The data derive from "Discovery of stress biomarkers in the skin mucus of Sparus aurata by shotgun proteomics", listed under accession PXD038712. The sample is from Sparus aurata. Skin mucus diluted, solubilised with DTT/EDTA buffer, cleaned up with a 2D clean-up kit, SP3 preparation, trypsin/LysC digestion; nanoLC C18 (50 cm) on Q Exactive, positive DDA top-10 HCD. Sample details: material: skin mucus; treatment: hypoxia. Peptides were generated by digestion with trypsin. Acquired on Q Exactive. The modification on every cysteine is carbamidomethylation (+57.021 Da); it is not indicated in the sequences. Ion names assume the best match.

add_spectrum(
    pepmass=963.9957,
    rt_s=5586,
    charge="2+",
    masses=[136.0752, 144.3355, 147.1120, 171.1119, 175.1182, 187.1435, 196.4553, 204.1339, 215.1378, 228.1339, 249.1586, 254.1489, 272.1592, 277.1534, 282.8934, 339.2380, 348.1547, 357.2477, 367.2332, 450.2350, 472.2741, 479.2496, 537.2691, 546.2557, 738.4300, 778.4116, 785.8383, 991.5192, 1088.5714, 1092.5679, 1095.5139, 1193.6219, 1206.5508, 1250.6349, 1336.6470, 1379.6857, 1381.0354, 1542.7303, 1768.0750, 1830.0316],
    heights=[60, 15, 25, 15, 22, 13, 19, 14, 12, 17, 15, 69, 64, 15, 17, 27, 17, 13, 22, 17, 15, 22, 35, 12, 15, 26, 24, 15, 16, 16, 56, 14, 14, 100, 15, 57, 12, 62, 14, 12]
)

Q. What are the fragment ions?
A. 147.1120 [y1] | 450.2350 [y4] | 537.2691 [y5] | 778.4116 [y7] | 991.5192 [y9] | 1092.5679 [y10] | 1193.6219 [y11] | 1250.6349 [y12] | 1379.6857 [y13] | 1542.7303 [y14] | 171.1119 [b2] | 272.1592 [b3] | 254.1489 [b3-H2O] | 367.2332 [b4-H2O] | 187.1435 [int TI-CO] | 215.1378 [int TI] | 228.1339 [int VQ] | 249.1586 [int IY-CO] | 277.1534 [int IY] | 136.0752 [immonium Y]

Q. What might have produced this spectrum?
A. IGTIYEGTTNVQLSTMAK, 0.99

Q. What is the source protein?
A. Short/branched chain specific acyl-CoA dehydrogenase, mitochondrial (ACADSB, A0A671Y0M4), residues 437 to 454.